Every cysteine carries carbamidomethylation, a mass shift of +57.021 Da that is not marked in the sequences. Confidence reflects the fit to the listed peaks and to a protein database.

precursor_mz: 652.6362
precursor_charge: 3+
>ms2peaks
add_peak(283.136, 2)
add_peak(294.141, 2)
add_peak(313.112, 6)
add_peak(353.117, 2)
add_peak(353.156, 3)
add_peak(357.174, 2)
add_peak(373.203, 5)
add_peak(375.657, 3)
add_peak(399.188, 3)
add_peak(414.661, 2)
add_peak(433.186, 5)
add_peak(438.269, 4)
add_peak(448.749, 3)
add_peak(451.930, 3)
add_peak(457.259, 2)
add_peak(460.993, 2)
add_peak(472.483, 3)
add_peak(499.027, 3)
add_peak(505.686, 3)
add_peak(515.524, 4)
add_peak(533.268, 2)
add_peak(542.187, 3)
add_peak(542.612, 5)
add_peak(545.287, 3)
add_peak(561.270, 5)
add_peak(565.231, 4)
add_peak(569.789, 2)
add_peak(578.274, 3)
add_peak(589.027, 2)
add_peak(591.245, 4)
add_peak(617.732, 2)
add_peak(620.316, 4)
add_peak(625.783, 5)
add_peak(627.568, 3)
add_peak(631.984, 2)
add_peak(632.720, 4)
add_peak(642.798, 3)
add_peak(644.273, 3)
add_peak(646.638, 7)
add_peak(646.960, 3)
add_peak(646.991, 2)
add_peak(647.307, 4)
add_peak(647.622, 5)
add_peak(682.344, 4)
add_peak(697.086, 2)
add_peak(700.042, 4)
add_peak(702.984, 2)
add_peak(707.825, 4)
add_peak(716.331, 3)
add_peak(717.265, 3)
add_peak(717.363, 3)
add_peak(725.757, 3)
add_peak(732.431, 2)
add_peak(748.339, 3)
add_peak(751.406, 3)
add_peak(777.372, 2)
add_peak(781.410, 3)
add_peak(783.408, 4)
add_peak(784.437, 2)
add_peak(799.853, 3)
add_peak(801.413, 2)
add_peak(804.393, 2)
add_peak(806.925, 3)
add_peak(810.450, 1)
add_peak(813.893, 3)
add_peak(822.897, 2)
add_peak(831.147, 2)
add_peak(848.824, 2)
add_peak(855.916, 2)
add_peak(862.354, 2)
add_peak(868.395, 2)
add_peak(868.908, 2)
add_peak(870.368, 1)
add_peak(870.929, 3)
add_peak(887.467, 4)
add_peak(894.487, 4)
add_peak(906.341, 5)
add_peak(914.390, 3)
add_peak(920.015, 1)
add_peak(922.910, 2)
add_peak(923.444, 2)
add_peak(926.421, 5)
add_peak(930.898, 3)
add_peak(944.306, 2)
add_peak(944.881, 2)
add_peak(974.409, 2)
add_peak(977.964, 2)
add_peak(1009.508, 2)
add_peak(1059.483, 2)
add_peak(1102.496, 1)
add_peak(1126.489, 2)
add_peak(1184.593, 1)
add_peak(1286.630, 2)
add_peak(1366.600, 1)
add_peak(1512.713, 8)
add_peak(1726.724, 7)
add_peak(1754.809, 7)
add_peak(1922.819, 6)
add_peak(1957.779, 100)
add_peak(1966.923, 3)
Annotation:
- 313.112: b3-H2O+
- 438.269: y3+
- 642.798: y10++
- 646.638: precursor-H2O+++
- 646.960: precursor-NH3+++
- 682.344: y5+
- 748.339: y12-NH3++
- 781.410: y6+
- 804.393: y13-H2O++
- 868.908: y14-H2O++
- 894.487: y7+
- 1009.508: y8+
- 1512.713: y12+
- 1754.809: y14+
Peptide call: NSELNNM[Oxidation]QDLVEDYKK
Chance of being right: 0.90
Modifications: oxidation on M7
Chemical formula: C81H130N22O32S
Calculated monoisotopic mass: 1954.8942 Da
Error: -3.8 ppm
Matched intensity: 15%
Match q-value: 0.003
From protein: Keratin, type II cytoskeletal 2 epidermal (KRT2, P35908)
Location: 251-266
Precursor neutral mass: 1954.887 Da
Peptide ends: one end was not made by the enzyme
Residues the ladder does not order: N1-S2, E3-L4, M7-Q8, E12-D13, Y14-K16

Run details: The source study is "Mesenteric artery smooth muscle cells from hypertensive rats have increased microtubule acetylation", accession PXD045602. Organism: Rattus norvegicus. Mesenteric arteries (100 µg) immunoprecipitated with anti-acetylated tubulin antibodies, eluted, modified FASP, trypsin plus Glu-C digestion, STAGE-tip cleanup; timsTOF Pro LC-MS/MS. Conditions of this sample: material: mesenteric artery; extract: anti-acetylated tubulin immunoprecipitation, trypsin and Glu-C digest. The digestion used trypsin. Data acquired on timsTOF Pro. Charge deconvolution was applied to those fragments whose charge was readable.